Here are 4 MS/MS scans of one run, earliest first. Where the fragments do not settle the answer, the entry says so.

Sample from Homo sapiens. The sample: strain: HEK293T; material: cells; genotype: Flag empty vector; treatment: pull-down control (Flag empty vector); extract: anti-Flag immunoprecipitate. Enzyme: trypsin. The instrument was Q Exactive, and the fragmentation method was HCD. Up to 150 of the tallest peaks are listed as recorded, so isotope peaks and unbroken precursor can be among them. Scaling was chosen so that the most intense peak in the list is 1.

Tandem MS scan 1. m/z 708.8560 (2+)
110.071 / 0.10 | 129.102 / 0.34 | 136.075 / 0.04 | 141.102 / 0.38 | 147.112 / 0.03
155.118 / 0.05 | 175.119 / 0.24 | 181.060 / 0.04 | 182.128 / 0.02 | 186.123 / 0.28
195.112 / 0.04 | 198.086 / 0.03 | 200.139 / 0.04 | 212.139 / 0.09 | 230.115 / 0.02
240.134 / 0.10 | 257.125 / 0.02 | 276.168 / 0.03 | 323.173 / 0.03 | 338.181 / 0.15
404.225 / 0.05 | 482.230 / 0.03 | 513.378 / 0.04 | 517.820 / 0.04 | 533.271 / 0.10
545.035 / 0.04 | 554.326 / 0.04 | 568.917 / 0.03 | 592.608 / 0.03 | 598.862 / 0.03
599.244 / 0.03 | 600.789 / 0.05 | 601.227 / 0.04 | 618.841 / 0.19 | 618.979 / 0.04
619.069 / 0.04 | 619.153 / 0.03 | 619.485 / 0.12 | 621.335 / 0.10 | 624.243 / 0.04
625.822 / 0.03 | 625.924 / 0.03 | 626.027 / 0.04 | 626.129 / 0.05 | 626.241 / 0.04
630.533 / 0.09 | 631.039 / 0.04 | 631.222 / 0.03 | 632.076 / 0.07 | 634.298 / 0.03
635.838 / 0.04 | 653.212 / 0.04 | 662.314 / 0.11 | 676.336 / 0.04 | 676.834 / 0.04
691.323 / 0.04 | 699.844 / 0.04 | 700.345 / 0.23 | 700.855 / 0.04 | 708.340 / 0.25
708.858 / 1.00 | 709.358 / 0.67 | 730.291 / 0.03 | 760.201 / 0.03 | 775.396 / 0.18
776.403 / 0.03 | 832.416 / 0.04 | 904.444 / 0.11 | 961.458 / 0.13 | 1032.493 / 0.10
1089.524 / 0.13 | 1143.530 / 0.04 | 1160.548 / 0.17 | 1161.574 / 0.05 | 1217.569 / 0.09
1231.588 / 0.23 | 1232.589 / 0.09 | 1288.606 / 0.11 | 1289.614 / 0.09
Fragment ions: 175.119 y1, 240.134 b2-NH3, 276.168 y2, 404.225 y3, 533.271 y4, 662.314 y5, 699.844 p-H2O++, 700.345 p-NH3++, 708.858 p++, 709.358 p++ 13C, 775.396 y6, 776.403 y6 13C, 904.444 y7, 1032.493 y8, 1143.530 y9-NH3, 1160.548 y9, 1231.588 y10, 1232.589 y10 13C
Peptide: K[Carbamidomethyl]AQQELEEQTR (outside chance, 25%); alternatively [Carbamidomethyl]-KAQQELEEQTR (outside chance, 25%); alternatively KAQQE[Carbamidomethyl]LEEQTR (outside chance, 25%)
The doubt is over which residue is modified.

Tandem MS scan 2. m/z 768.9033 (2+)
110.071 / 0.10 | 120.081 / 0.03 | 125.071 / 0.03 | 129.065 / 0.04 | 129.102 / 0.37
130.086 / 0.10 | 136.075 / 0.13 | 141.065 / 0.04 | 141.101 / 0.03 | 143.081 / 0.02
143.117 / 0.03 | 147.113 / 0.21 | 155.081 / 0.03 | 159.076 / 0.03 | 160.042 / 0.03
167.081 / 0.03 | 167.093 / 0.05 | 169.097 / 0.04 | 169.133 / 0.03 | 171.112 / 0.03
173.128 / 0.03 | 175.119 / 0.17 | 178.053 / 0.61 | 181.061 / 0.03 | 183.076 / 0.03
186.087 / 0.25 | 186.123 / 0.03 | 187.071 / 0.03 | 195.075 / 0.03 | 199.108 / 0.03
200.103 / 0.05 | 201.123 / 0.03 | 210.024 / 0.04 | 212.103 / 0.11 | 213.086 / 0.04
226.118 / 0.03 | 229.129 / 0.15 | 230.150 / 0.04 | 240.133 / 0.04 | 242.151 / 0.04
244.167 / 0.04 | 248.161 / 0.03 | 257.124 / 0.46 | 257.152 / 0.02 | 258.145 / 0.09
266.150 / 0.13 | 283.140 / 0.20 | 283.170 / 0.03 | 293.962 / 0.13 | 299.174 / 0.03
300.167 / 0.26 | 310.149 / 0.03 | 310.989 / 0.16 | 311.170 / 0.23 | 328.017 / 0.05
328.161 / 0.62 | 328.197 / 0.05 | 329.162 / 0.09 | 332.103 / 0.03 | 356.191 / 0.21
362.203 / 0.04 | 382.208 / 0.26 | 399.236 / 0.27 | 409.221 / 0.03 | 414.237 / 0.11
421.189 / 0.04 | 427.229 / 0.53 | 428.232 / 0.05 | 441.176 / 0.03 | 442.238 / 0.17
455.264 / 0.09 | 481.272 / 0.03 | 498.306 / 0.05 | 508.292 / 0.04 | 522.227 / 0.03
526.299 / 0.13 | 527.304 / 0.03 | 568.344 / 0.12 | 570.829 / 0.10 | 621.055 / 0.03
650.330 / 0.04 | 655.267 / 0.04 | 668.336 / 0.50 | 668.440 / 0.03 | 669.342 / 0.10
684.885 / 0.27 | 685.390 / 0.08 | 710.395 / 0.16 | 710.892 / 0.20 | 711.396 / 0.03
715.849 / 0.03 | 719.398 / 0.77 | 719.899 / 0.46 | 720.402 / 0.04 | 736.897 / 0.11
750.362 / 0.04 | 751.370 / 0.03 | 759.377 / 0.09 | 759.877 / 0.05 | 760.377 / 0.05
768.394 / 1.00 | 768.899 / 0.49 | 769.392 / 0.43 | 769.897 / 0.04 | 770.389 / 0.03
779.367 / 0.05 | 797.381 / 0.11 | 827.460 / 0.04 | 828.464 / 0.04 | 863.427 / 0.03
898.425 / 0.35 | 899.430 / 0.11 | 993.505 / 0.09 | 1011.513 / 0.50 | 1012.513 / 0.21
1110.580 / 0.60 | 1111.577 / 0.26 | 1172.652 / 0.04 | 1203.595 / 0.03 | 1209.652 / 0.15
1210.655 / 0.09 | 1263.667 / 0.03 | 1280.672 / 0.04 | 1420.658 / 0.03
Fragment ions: 110.071 H immonium, 129.065 b2, 129.102 y1-H2O, 130.086 y1-NH3, 143.081 internal AA, 143.117 internal AV-CO, 147.113 y1, 171.112 internal AV, 186.087 b3, 200.103 internal GAA, 229.129 a4, 230.150 y2-H2O, 242.151 internal AAV, 248.161 y2, 257.124 b4, 299.174 internal GAAV, 300.167 a5, 310.149 b5-H2O, 328.161 b5, 329.162 b5 13C, 399.236 a6, 409.221 b6-H2O, 427.229 b6, 428.232 b6 13C, 442.238 y3, 498.306 a7, 508.292 b7-H2O, 522.227 internal PEH[Carbamidomethyl]T, 526.299 b7, 527.304 b7 13C, 650.330 y5-H2O, 668.336 y5, 669.342 y5 13C, 768.899 p++, 779.367 y6-H2O, 797.381 y6, 898.425 y7, 899.430 y7 13C, 993.505 y8-H2O, 1011.513 y8, 1012.513 y8 13C, 1110.580 y9, 1111.577 y9 13C, 1209.652 y10, 1210.655 y10 13C, 1263.667 y11-NH3, 1280.672 y11
Peptide: AGGAAVVITEPEH[Carbamidomethyl]TK (favoured, 75%)

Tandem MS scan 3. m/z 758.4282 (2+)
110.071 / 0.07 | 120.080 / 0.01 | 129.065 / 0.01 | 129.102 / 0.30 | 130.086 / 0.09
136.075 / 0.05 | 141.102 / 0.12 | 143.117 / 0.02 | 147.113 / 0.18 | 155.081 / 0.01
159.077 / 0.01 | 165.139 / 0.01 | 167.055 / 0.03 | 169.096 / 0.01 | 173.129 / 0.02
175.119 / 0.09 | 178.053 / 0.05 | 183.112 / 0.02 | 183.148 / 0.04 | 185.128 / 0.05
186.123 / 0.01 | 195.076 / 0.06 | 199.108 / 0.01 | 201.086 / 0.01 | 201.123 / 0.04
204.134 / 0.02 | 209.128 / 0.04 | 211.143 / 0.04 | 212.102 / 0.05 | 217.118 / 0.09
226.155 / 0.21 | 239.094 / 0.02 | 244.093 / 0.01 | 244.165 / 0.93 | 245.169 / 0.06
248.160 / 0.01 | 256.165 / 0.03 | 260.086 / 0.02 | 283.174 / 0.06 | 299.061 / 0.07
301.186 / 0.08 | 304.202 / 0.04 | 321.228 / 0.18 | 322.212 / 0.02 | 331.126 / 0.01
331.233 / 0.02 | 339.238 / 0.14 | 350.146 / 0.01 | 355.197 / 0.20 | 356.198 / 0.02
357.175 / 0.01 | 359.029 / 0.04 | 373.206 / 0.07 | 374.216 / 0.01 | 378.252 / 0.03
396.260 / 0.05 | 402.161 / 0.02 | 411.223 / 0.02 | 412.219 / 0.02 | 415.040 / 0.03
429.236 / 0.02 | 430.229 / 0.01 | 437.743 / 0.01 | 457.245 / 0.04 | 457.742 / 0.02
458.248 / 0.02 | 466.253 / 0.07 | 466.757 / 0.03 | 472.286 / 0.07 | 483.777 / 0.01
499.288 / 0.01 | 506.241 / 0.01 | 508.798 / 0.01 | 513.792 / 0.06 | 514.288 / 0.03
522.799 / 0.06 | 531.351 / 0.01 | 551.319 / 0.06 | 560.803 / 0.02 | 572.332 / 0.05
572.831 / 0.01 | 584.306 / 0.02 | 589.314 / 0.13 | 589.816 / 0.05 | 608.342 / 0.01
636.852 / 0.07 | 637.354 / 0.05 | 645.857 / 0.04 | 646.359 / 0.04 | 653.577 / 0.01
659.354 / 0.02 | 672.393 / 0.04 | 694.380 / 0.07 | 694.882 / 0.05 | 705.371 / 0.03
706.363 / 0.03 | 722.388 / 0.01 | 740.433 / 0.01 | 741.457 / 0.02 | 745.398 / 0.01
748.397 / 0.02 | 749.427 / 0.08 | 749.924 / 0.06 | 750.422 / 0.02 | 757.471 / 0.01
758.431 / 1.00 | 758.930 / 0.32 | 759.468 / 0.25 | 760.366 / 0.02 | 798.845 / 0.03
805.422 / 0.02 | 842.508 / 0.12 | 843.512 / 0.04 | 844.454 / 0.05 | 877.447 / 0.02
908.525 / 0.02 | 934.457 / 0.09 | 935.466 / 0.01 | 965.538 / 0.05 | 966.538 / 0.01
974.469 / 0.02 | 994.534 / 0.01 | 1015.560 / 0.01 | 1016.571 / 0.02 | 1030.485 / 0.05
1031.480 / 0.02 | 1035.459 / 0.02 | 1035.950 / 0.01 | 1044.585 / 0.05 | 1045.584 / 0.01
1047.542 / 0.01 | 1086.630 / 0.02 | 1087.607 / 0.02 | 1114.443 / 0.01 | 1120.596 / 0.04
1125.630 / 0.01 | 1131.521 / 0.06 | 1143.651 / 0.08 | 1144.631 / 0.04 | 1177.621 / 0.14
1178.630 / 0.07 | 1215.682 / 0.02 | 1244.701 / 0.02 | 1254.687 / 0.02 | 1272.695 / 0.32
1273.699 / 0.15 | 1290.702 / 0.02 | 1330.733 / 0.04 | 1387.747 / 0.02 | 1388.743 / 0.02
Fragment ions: 110.071 H immonium, 129.102 y1-H2O, 130.086 y1-NH3, 147.113 y1, 173.129 internal SI-CO, 183.112 internal SI-H2O, 183.148 internal PL-CO, 201.123 internal SI, 209.128 b2-NH3, 211.143 internal PL, 226.155 b2, 244.165 y2, 245.169 y2 13C, 321.228 b3-H2O, 322.212 b3-NH3, 339.238 b3, 355.197 y3-H2O, 356.198 y3-H2O 13C, 373.206 y3, 429.236 internal SIVE, 457.245 b8-H2O++, 466.253 b8++, 466.757 b8++ 13C, 513.792 b9-H2O++, 522.799 b9++, 551.319 b5, 572.332 b10++, 572.831 b10++ 13C, 589.314 y10++, 589.816 y10++ 13C, 636.852 b11++, 637.354 b11++ 13C, 645.857 y11++, 646.359 y11++ 13C, 672.393 y6, 694.380 y12++, 694.882 y12++ 13C, 745.398 b6, 749.427 p-H2O++, 749.924 p-H2O++ 13C, 750.422 p-H2O++ 13C2, 758.431 p++, 758.930 p++ 13C, 965.538 y8, 966.538 y8 13C, 1044.585 b9, 1045.584 b9 13C, 1125.630 b10-H2O, 1143.651 b10, 1177.621 y10, 1178.630 y10 13C, 1244.701 a11, 1254.687 b11-H2O, 1272.695 b11, 1273.699 b11 13C, 1290.702 y11, 1387.747 y12, 1388.743 y12 13C
Peptide: KPLPDH[Carbamidomethyl]VSIVEPK (favoured, 75%)

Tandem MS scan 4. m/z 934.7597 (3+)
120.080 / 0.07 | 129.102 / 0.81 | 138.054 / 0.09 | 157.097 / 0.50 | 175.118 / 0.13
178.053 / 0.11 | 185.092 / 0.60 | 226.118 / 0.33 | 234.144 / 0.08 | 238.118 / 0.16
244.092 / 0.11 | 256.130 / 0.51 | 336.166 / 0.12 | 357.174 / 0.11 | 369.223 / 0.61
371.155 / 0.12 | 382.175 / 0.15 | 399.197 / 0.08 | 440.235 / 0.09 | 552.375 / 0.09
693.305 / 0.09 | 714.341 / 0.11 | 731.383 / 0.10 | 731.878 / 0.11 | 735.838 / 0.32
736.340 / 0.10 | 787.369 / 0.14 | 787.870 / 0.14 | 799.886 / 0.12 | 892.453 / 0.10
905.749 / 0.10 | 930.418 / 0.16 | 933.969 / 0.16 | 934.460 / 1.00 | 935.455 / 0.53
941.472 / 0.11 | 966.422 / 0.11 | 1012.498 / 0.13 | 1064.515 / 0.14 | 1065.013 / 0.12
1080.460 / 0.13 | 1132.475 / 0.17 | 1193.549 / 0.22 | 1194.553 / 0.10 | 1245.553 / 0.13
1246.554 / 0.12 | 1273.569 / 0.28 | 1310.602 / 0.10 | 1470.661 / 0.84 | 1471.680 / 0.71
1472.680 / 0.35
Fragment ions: 157.097 a2, 175.118 y1, 185.092 b2, 226.118 internal PQ, 238.118 b3-H2O, 256.130 b3, 369.223 y3, 371.155 internal PASD, 714.341 y6, 735.838 y13++, 736.340 y13++ 13C, 799.886 y14++, 930.418 y8, 1064.515 y19++, 1065.013 y19++ 13C, 1132.475 y10, 1245.553 y11, 1246.554 y11 13C, 1273.569 y23++, 1470.661 y13
Peptide: SPASDSETEDALKPQISDSESEEPPR picked at isotope +1 (probable, 90%)